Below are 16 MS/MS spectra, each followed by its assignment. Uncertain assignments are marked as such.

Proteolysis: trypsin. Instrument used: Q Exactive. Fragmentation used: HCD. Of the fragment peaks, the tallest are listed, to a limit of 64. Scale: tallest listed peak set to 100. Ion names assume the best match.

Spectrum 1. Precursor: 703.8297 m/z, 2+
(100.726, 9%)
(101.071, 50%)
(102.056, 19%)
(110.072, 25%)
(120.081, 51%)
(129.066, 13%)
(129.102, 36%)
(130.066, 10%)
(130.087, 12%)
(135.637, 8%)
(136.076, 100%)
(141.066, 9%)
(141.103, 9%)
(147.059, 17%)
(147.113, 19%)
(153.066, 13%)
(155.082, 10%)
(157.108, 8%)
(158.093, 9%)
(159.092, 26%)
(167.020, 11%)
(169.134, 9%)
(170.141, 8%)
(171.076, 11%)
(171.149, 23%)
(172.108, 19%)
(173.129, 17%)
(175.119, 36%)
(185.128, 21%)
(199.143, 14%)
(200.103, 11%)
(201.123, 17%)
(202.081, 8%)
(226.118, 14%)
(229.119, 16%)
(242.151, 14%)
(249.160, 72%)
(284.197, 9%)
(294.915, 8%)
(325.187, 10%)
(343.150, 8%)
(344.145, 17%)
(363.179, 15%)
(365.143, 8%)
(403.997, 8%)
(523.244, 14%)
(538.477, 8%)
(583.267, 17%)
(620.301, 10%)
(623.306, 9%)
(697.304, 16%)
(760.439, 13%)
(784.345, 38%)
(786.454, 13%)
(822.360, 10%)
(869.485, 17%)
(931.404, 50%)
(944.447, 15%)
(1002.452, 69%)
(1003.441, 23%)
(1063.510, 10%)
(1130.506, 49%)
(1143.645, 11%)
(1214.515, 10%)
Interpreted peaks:
175.119: y1 +R
583.267: y4 +YMN
697.304: y5 +N
784.345: y6 +S
931.404: y7 +F
1002.452: y8 +A
1130.506: y9 +Q
623.306: b5
157.108: y1-H2O
158.093: y1-NH3
1214.515: b10-H2O
249.160: a2
172.108: int. QA-CO
200.103: int. QA
202.081: int. SN
242.151: int. LQ
101.071: imm(Q)
120.081: imm(F)
136.076: imm(Y)
Plausible peptides:
* YLQAFSNYMNR, probability 99%

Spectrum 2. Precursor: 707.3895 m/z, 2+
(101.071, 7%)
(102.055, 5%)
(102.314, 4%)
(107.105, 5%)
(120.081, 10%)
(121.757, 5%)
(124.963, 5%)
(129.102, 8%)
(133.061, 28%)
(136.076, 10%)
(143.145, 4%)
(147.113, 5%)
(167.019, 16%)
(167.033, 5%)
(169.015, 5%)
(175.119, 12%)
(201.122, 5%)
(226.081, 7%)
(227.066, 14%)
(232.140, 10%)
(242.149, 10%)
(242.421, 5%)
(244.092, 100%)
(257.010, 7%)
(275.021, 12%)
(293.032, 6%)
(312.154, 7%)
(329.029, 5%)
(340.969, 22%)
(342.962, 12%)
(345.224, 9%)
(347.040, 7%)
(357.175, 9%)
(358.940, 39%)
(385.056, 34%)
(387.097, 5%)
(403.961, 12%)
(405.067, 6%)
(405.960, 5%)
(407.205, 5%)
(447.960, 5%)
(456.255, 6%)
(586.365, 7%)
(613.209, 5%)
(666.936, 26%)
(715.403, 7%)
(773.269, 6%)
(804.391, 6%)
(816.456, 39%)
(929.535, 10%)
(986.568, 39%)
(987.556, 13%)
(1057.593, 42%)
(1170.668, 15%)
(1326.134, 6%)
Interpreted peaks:
175.119: y1 +R
232.140: y2 +G
345.224: y3 +L
586.365: y5 +IQ
715.403: y6 +E
816.456: y7 +T
929.535: y8 +I
986.568: y9 +G
1057.593: y10 +A
1170.668: y11 +I
244.092: b2 +DQ
357.175: b3 +I
456.255: y4-NH3
226.081: b2-H2O
227.066: b2-NH3
242.149: int. QI
101.071: imm(Q)
102.055: imm(E)
Plausible peptides:
* DQIAGITEIQLGR, probability 99%

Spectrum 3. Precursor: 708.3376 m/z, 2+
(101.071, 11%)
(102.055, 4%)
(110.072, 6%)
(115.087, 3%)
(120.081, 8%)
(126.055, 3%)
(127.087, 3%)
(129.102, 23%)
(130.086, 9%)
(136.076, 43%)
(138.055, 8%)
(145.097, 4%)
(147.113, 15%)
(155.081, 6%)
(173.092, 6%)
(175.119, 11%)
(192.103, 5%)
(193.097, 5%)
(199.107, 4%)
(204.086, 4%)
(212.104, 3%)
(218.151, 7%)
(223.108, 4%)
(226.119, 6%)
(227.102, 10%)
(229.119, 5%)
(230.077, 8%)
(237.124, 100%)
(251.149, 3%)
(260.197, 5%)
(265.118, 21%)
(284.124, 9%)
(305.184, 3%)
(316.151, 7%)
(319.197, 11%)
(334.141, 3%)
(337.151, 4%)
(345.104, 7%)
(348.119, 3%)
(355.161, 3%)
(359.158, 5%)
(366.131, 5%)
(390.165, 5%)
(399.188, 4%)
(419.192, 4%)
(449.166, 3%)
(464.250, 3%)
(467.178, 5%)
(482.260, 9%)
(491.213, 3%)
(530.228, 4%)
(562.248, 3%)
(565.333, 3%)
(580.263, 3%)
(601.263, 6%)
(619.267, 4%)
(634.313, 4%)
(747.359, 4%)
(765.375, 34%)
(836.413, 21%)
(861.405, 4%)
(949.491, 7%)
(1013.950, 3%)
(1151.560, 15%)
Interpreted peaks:
147.113: y1 +K
218.151: y2 +A
319.197: y3 +T
482.260: y4 +Y
765.375: y7 +GPE
836.413: y8 +A
949.491: y9 +L
1151.560: y11 +SD
265.118: b2 +TY
467.178: b4 +SD
580.263: b5 +L
129.102: y1-H2O
130.086: y1-NH3
464.250: y4-H2O
747.359: y7-H2O
334.141: b3-H2O
449.166: b4-H2O
562.248: b5-H2O
237.124: a2
127.087: int. GP-CO
145.097: int. TA-CO
155.081: int. GP
173.092: int. TA
199.107: int. PE-CO
226.119: int. AGP
227.102: int. PE
229.119: int. DL
284.124: int. GPE
316.151: int. SDL
348.119: int. YSD-H2O
355.161: int. AGPE
366.131: int. YSD
390.165: int. PEY
491.213: int. PEYT
102.055: imm(E)
136.076: imm(Y)
Plausible peptides:
* TYSDLAGPEYTAK, probability 99%

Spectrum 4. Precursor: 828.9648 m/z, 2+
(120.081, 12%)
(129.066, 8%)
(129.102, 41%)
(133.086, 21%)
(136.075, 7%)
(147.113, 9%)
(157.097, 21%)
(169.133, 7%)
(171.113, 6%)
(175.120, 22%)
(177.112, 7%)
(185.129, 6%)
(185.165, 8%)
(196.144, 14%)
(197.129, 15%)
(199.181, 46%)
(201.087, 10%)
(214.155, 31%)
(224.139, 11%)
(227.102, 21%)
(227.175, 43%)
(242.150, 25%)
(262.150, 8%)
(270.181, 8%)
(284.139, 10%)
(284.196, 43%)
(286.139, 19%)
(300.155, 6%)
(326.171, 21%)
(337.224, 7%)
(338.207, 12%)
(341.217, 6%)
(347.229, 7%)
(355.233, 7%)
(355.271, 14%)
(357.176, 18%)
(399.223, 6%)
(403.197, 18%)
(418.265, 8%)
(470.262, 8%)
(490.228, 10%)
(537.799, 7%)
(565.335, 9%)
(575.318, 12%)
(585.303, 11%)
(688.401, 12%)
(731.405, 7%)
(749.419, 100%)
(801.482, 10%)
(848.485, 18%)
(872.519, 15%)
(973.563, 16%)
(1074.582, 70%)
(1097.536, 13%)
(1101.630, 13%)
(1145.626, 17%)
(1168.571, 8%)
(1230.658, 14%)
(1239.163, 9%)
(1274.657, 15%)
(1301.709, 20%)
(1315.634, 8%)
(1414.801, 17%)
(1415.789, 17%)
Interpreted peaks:
147.113: y1 +K
347.229: y3 +SL
418.265: y4 +A
565.335: y5 +F
749.419: y7 +PS
848.485: y8 +V
1074.582: y10 +PE
537.799: y10^2+
1145.626: y11 +A
1274.657: y12 +E
227.175: b2 +LL
284.196: b3 +G
129.102: y1-H2O
731.405: y7-H2O
199.181: a2
270.181: int. LGV
286.139: int. GVE
300.155: int. VEA
326.171: int. PEV
357.176: int. GVEA
399.223: int. LGVE
403.197: int. PSFA
490.228: int. PSFAS
120.081: imm(F)
Plausible peptides:
* LLGVEAPEVPSFASLK, probability 99%

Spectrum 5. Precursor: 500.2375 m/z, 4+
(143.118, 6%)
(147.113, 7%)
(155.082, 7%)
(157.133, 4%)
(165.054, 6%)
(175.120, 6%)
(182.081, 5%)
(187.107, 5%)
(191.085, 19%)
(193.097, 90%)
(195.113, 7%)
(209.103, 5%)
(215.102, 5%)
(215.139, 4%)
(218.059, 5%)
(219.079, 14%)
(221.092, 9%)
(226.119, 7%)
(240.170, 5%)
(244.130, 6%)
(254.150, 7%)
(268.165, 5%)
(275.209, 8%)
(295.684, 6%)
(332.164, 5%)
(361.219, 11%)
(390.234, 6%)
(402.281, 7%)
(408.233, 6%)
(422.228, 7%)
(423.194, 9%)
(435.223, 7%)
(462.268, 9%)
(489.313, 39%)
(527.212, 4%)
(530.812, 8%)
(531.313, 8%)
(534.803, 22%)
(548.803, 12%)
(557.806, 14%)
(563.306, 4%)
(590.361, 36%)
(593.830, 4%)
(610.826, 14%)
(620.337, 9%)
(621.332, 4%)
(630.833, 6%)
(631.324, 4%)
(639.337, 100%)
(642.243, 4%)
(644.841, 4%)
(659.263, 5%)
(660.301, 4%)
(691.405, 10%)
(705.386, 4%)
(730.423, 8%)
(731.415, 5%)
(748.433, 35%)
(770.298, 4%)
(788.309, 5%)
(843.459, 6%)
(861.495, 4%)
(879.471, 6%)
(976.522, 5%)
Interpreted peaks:
147.113: y1 +K
402.281: y3 +VR
489.313: y4 +S
590.361: y5 +T
295.684: y5^2+
691.405: y6 +T
748.433: y7 +G
879.471: y8 +M
219.079: b2 +M(+15.99)A
332.164: b3 +L
730.423: y7-H2O
155.082: b2-CH4SO
268.165: b3-CH4SO
191.085: a2
Plausible peptides:
* M(+15.99)ALEGKDDNEMGTTSVRK, probability 99%

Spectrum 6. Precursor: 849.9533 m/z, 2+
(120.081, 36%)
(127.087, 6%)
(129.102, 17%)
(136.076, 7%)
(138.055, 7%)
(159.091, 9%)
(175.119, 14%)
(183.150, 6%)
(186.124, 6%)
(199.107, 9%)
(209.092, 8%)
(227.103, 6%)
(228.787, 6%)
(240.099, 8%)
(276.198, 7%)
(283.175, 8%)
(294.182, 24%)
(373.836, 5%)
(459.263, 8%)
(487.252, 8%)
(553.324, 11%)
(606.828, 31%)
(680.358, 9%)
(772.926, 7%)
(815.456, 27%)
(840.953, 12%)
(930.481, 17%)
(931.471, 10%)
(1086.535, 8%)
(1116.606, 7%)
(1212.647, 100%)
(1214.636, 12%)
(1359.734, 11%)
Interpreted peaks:
175.119: y1 +R
553.324: y4 +HQL
815.456: y6 +YV
930.481: y7 +D
1212.647: y10 +PGK
606.828: y10^2+
1359.734: y11 +F
680.358: y11^2+
227.103: b2 +EP
487.252: b4 +LF
209.092: b2-H2O
199.107: a2
459.263: a4
840.953: precursor-H2O^2+
186.124: int. GK
283.175: int. PGK
120.081: imm(F)
136.076: imm(Y)
Plausible peptides:
* EPLFPGKDYVHQLR, probability 99%

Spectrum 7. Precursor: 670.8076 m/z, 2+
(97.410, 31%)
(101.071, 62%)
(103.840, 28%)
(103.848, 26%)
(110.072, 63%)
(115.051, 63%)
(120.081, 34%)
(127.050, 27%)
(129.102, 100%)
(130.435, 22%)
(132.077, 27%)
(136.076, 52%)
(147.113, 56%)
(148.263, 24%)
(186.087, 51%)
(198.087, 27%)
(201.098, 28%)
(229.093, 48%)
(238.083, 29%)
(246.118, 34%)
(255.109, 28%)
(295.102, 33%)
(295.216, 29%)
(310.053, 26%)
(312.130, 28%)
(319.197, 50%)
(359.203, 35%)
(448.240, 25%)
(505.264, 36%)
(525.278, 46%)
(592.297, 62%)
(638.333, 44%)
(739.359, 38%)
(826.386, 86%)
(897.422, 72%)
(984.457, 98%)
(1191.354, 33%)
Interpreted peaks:
147.113: y1 +K
319.197: y3 +TA
448.240: y4 +E
505.264: y5 +G
592.297: y6 +S
739.359: y7 +F
826.386: y8 +S
897.422: y9 +A
984.457: y10 +S
115.051: b2 +GG
229.093: b4 +GG
129.102: y1-H2O
201.098: a4
186.087: int. GQ
101.071: imm(Q)
120.081: imm(F)
Plausible peptides:
* GGGGQSASFSGETAK, probability 99%

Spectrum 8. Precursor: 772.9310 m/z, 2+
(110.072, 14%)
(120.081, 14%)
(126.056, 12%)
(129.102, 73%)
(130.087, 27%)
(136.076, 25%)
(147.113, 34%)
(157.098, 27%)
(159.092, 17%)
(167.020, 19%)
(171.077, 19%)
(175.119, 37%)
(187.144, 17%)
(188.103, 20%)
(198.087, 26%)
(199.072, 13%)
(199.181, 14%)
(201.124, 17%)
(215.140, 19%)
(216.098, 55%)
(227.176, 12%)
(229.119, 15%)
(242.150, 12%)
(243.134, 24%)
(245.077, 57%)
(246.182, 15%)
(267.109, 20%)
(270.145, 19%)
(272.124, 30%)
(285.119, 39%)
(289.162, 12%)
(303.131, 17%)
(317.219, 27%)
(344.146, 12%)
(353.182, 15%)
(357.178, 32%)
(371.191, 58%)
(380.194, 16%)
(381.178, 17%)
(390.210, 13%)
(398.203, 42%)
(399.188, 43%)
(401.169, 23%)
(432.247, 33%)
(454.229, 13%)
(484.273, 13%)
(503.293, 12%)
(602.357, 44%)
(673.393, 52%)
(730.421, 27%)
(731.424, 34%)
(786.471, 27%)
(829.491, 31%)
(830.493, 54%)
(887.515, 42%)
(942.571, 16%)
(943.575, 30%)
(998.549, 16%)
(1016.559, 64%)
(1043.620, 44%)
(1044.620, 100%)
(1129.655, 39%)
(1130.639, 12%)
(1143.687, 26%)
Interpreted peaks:
147.113: y1 +K
246.182: y2 +V
317.219: y3 +A
432.247: y4 +D
602.357: y6 +GL
673.393: y7 +A
786.471: y8 +L
887.515: y9 +T
1016.559: y10 +E
1129.655: y11 +I
216.098: b2 +QS
303.131: b3 +S
129.102: y1-H2O
130.087: y1-NH3
998.549: y10-H2O
198.087: b2-H2O
199.072: b2-NH3
285.119: b3-H2O
398.203: b4-H2O
399.188: b4-NH3
188.103: a2
242.150: int. LAG
357.178: int. AGLD
Plausible peptides:
* QSSLIETLAGLDAVK, probability 99%

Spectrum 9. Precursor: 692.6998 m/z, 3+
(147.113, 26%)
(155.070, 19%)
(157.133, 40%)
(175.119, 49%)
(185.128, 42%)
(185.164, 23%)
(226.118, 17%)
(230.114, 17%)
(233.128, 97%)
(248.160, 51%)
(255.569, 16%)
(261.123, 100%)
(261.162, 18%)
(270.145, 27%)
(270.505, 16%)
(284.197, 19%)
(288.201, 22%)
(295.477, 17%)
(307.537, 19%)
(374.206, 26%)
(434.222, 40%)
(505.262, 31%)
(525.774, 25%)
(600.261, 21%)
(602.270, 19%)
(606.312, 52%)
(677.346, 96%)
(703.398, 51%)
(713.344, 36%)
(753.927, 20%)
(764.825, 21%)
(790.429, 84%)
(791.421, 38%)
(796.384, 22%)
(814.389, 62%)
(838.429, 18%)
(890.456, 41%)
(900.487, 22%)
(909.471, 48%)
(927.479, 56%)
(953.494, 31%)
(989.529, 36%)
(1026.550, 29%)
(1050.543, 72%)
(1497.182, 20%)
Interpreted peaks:
147.113: y1 +K
248.160: y2 +T
434.222: y4 +GE
505.262: y5 +A
606.312: y6 +T
677.346: y7 +A
790.429: y8 +I
953.494: y9 +Y
1050.543: y10 +P
525.774: y10^2+
600.261: b5
713.344: b6 +L
814.389: b7 +T
927.479: b8 +L
1026.550: b9 +V
796.384: b7-H2O
909.471: b8-H2O
157.133: int. IA-CO
185.128: int. IA
230.114: int. TAG
233.128: int. PY-CO
261.123: int. PY
374.206: int. PYI
Plausible peptides:
* AMLM(+15.99)HLTLVPYIATAGETK, probability 70%
* AM(+15.99)LMHLTLVPYIATAGETK, probability 25%

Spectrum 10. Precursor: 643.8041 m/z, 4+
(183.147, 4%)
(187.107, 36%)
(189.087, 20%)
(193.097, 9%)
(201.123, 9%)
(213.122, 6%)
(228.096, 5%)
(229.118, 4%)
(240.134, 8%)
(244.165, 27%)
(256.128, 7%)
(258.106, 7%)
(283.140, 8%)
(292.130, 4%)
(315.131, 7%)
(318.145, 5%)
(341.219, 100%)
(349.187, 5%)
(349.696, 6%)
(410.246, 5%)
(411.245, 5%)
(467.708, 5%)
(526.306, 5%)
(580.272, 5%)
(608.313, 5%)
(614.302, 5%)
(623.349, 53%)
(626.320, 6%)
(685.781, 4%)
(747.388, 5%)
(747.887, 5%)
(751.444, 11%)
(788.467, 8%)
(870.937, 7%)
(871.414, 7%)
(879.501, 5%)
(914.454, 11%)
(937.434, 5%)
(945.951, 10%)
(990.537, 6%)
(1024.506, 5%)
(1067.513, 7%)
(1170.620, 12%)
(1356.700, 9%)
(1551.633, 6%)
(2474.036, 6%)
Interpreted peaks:
244.165: y2 +PK
341.219: y3 +P
526.306: y5 +GQ
623.349: y6 +P
751.444: y7 +K
879.501: y8 +Q
1170.620: y10 +YQ
1356.700: y11 +W
747.388: y12^2+ +H
945.951: y15^2+ +SYM(+15.99)
187.107: b2 +SV
990.537: y9-NH3
937.434: y15-NH3^2+
256.128: b3-H2O
189.087: int. ST
283.140: int. PGQ
292.130: int. YQ
747.887: y12^2+ isotope
Plausible peptides:
* SVSTSGYSYM(+15.99)HWYQQKPGQPPK, probability 99%

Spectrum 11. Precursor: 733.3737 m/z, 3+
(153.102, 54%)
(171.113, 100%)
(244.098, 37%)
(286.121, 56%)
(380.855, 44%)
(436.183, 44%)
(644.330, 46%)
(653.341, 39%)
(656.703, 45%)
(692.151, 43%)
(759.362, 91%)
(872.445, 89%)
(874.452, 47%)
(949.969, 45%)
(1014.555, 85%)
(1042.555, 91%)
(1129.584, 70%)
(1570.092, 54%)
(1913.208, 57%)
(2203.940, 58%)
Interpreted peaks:
644.330: y5
759.362: y6 +D
872.445: y7 +I
1042.555: y9 +GL
1129.584: y10 +S
171.113: b2 +LG
153.102: b2-H2O
286.121: int. PMG
Plausible peptides:
* LGEPMGLEELSGLIDEDRPK, probability 90%

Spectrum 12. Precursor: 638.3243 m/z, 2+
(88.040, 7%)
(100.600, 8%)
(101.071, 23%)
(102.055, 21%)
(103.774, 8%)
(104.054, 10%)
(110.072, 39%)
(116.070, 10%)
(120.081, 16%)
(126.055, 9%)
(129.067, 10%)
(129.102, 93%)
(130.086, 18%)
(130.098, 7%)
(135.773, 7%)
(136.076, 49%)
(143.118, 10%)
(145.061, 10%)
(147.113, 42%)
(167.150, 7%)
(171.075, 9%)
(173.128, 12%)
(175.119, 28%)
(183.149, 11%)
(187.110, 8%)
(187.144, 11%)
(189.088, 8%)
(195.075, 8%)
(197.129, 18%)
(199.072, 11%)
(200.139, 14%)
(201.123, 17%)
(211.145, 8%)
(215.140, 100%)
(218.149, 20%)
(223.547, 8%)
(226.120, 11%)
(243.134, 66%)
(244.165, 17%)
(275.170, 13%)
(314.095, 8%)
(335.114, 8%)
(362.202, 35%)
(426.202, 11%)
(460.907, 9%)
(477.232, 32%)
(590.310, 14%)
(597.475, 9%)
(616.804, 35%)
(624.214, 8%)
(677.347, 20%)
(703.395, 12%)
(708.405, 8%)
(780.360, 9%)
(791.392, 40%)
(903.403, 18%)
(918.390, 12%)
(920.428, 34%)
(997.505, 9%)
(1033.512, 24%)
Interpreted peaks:
147.113: y1 +K
218.149: y2 +A
275.170: y3 +G
362.202: y4 +S
477.232: y5 +D
590.310: y6 +I
677.347: y7 +S
791.392: y8 +N
920.428: y9 +E
1033.512: y10 +L
243.134: b2 +EL
129.102: y1-H2O
130.086: y1-NH3
200.139: y2-H2O
201.123: y2-NH3
903.403: y9-NH3
102.055: a1
215.140: a2
101.071: int. GA-CO
129.067: int. GA
145.061: int. SG
88.040: imm(D)
Plausible peptides:
* ELLENSIDSGAK, probability 50%
* ELLENSLDSGAK, probability 50%

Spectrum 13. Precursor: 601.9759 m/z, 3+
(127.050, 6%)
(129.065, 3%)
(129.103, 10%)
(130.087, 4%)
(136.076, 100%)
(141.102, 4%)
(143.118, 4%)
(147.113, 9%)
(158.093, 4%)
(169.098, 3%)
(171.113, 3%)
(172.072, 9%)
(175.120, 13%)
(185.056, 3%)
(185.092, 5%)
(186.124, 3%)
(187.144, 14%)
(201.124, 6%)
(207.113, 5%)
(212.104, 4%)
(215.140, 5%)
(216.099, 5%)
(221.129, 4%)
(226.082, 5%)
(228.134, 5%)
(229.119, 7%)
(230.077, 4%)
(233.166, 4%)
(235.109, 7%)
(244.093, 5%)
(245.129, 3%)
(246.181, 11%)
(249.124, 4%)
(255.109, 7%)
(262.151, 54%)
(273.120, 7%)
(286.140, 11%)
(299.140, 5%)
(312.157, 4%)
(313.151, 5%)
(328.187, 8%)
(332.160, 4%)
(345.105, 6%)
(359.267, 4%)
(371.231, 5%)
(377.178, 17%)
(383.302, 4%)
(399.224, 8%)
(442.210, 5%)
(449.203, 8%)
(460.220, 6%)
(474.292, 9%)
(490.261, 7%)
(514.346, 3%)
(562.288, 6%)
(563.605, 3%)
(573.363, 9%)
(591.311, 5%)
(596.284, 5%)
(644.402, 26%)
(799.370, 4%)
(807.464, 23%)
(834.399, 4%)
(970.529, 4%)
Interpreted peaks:
147.113: y1 +K
246.181: y2 +V
359.267: y3 +L
474.292: y4 +D
573.363: y5 +V
644.402: y6 +A
807.464: y7 +Y
970.529: y8 +Y
129.065: b2 +AG
591.311: b6
834.399: b8 +NE
129.103: y1-H2O
130.087: y1-NH3
212.104: b3-H2O
313.151: b4-H2O
460.220: b5-H2O
143.118: int. AV-CO
171.113: int. AV
201.124: int. DL-CO
207.113: int. YA-CO
216.099: int. NE-CO
221.129: int. TF-CO
226.082: int. NE-H2O
228.134: int. LN
229.119: int. DL
235.109: int. YA
244.093: int. NE
249.124: int. TF
286.140: int. AVD
328.187: int. VDL
399.224: int. AVDL
449.203: int. YAVD
136.076: imm(Y)
Plausible peptides:
* AGTTFLNEYYAVDLVK, probability 99%

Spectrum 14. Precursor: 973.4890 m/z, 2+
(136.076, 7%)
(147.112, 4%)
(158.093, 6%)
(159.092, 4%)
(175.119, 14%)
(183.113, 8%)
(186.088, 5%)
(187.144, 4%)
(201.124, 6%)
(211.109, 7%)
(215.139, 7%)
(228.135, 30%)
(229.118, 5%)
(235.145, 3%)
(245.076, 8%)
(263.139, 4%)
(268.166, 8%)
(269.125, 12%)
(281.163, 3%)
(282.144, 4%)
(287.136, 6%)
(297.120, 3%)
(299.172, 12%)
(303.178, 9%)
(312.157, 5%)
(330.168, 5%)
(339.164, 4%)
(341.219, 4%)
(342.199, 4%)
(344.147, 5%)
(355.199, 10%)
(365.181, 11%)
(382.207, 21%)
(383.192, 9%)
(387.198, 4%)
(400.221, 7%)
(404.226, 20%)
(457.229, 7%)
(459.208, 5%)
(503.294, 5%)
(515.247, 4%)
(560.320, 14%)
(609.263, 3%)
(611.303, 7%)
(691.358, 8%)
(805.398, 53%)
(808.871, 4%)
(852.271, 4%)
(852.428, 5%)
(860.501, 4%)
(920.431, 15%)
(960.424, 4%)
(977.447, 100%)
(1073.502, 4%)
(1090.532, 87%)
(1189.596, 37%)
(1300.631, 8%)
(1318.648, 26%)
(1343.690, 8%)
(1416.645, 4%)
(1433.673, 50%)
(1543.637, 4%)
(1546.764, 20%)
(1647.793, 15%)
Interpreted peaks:
175.119: y1 +R
303.178: y3 +GA
404.226: y4 +T
503.294: y5 +V
560.320: y6 +G
691.358: y7 +M
805.398: y8 +N
920.431: y9 +D
977.447: y10 +G
1090.532: y11 +L
1189.596: y12 +V
1318.648: y13 +E
1433.673: y14 +D
1546.764: y15 +L
1647.793: y16 +T
228.135: b2 +LN
299.172: b3 +A
400.221: b4 +T
158.093: y1-NH3
387.198: y4-NH3
960.424: y10-NH3
1073.502: y11-NH3
1300.631: y13-H2O
1416.645: y14-NH3
211.109: b2-NH3
281.163: b3-H2O
282.144: b3-NH3
382.207: b4-H2O
383.192: b4-NH3
611.303: b6-NH3
183.113: int. VT-H2O
186.088: int. NA
187.144: int. TL-CO
201.124: int. VT
215.139: int. TL
229.118: int. LD
245.076: int. DE
269.125: int. NAT-H2O
287.136: int. NAT
312.157: int. TLD-H2O
330.168: int. TLD
344.147: int. DEV
457.229: int. LDEV
459.208: int. TLDE
Plausible peptides:
* LNATLDEVLGDNMGVTGAR, probability 99%

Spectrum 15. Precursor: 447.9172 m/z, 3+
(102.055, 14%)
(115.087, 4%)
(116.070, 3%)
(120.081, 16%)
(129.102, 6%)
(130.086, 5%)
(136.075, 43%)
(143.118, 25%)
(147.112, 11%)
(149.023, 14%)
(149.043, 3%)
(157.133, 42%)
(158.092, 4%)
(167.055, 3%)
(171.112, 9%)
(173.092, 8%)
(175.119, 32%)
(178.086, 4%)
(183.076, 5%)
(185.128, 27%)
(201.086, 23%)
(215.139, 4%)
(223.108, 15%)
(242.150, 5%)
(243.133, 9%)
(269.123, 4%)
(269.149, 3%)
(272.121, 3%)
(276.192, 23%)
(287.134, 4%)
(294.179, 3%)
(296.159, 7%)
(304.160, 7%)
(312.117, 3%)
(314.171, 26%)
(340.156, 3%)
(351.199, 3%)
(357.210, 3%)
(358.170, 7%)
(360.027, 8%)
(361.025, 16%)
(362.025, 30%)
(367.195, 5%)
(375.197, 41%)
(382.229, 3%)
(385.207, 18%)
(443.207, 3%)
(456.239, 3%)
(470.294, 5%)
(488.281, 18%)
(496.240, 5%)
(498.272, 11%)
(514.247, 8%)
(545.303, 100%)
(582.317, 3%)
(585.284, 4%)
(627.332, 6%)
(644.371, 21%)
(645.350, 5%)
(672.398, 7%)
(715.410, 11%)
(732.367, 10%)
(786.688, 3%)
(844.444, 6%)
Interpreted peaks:
175.119: y1 +R
304.160: y2 +E
375.197: y3 +A
488.281: y4 +L
545.303: y5 +G
644.371: y6 +V
715.410: y7 +A
844.444: y8 +E
185.128: b2 +AL
314.171: b3 +E
385.207: b4 +A
627.332: b6 +LE
158.092: y1-NH3
287.134: y2-NH3
358.170: y3-NH3
296.159: b3-H2O
367.195: b4-H2O
157.133: a2
357.210: a4
143.118: int. AV-CO
171.112: int. AV
173.092: int. EA-CO
183.076: int. EA-H2O
201.086: int. EA
215.139: int. LE-CO
242.150: int. GLA
243.133: int. LE
102.055: imm(E)
Plausible peptides:
* ALEALEAVGLAER, probability 99%

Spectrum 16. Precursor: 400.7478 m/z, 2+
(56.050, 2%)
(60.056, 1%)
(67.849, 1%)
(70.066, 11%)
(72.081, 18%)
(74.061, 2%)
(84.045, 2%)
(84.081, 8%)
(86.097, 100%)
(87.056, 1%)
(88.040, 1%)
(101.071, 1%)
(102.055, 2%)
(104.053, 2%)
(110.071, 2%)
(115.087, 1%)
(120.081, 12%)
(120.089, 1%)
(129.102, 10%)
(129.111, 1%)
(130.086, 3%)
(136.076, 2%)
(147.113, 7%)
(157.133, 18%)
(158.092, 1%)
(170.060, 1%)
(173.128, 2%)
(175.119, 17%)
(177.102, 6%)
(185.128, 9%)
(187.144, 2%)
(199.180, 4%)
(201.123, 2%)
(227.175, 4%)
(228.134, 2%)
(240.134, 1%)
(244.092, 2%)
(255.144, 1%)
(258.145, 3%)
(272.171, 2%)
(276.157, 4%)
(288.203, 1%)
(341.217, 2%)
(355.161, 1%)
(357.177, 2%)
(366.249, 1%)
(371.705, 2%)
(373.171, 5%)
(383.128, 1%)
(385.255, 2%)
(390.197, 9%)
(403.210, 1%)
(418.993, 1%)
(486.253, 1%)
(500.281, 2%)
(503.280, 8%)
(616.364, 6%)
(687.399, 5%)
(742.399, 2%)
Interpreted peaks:
147.113: y1 +K
276.157: y2 +E
390.197: y3 +N
503.280: y4 +L
616.364: y5 +I
687.399: y6 +A
185.128: b2 +LA
129.102: y1-H2O
130.086: y1-NH3
258.145: y2-H2O
373.171: y3-NH3
486.253: y4-NH3
157.133: a2
199.180: int. IL-CO
227.175: int. IL
228.134: int. LN
244.092: int. NE
341.217: int. ILN
357.177: int. LNE
84.045: imm(E-H2O)
84.081: imm(K-NH3)
86.097: imm(L/I)
87.056: imm(N)
102.055: imm(E)
Plausible peptides:
* LAILNEK, probability 99%